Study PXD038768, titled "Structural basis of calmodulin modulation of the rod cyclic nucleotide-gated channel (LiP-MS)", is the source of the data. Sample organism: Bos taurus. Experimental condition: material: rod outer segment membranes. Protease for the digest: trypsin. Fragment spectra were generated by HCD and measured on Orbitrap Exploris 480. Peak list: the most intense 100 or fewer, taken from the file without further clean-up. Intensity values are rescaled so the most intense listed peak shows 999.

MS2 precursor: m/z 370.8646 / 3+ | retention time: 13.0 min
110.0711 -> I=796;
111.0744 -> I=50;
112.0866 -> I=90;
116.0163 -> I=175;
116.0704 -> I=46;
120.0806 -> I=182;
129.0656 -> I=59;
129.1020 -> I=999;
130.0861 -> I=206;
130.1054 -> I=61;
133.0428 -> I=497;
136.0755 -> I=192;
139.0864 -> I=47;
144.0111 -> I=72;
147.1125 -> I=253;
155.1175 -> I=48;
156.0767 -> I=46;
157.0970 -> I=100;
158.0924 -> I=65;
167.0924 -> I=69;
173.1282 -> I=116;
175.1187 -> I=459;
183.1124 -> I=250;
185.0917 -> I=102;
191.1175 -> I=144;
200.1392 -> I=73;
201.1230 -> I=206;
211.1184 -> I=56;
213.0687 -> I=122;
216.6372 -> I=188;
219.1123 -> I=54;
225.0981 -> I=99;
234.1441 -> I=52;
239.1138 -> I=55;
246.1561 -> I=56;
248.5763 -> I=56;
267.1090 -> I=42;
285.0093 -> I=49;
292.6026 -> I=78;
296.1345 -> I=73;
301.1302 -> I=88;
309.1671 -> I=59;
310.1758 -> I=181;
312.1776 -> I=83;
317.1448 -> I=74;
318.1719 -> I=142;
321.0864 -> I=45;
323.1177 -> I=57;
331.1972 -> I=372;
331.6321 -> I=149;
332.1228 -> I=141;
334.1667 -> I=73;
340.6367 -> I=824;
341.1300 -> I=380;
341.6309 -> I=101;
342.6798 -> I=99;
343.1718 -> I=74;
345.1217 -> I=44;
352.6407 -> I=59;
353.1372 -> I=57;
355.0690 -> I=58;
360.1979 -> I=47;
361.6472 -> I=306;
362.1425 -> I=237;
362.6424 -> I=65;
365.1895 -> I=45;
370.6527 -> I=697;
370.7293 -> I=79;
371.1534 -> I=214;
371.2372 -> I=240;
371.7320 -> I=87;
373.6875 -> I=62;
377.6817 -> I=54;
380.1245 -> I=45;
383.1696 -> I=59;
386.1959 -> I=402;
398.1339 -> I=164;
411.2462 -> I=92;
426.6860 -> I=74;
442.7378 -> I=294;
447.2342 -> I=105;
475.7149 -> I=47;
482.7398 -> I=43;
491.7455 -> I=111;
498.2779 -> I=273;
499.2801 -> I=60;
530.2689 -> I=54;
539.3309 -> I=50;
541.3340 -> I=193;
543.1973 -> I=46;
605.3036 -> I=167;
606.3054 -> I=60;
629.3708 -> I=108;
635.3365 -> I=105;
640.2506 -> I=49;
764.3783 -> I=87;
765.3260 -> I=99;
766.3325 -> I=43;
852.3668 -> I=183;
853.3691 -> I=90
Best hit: KAFEHSVHR
Confidence in the match: very high
Elemental formula: C49H75N17O13
Precursor error: -0.9 ppm
Share of listed intensity explained: 21%
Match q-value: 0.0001
Protein: 5'-nucleotidase (NT5E, Q05927)
Residues: 433-441
Observed mass: 1109.572 Da
Order taken from the database: none
Peaks accounted for: 110.07: Imm-H, 175.12: y1, 498.28: y4, 183.11: b2-NH3, 120.08: Imm-F, 318.17: y5 2+, 491.75: y8 2+, 635.34: y5, 411.25: y3, 112.09: Imm-R-NH3, 764.38: y6, 312.18: y2, 200.14: b2, 158.09: y1-NH3, 373.69: y6-H2O 2+, 499.28: y4 isotope, 309.17: y5-H2O 2+, 111.07: Imm-H isotope, 365.19: precursor-NH3 3+, 482.74: y8-H2O 2+
Likely interfering peptide: C[+57.0215]PSC[+57.0215]GTHYK (3+), giving 147.11: y1, 310.18: y2, 345.12: b3, 447.23: y3, 605.30: y5, 852.37: y7